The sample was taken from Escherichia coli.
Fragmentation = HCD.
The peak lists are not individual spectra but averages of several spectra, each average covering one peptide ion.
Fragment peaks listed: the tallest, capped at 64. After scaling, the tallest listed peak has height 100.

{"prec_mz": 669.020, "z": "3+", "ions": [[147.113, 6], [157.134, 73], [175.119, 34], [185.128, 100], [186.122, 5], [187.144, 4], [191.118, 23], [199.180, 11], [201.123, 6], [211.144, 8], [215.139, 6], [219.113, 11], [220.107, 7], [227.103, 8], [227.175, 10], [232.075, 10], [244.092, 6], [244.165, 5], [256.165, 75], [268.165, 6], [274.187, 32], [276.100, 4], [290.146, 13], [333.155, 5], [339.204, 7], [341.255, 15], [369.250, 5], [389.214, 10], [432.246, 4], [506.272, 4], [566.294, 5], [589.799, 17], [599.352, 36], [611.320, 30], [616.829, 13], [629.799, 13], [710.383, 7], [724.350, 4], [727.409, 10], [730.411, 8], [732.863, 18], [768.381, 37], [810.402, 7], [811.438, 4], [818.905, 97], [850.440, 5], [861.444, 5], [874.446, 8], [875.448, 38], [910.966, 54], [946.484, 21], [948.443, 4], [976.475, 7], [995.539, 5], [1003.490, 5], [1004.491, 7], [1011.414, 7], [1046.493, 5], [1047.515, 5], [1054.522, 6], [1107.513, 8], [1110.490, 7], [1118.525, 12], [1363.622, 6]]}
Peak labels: 175.119 y1, 274.187 y2, 566.294 y4, 850.440 y7, 611.320 y10²⁺, 732.863 y12²⁺, 768.381 y13²⁺, 818.905 y14²⁺, 875.448 y15²⁺, 910.966 y16²⁺, 946.484 y17²⁺, 185.128 b2, 256.165 b3, 369.250 b4, 724.350 y12-NH3²⁺, 157.134 a2, 341.255 a4, 187.144 internal IT-CO, 215.139 internal IT, 244.092 internal QD
Best hit: LAAITAQDSQRANVYEVR, 0.99
Modified residues: none; Elemental formula: C85H141N27O29; Calculated monoisotopic mass: 2004.0389 Da; Backbone bonds with an ion: 11 of 17; Protein match: 5-methyltetrahydropteroyltriglutamate--homocysteine methyltransferase (metE, P25665); Organism: Escherichia coli; Residues whose order the peaks leave open: Q7-D8, S9-R11, A12-V14, Y15-E16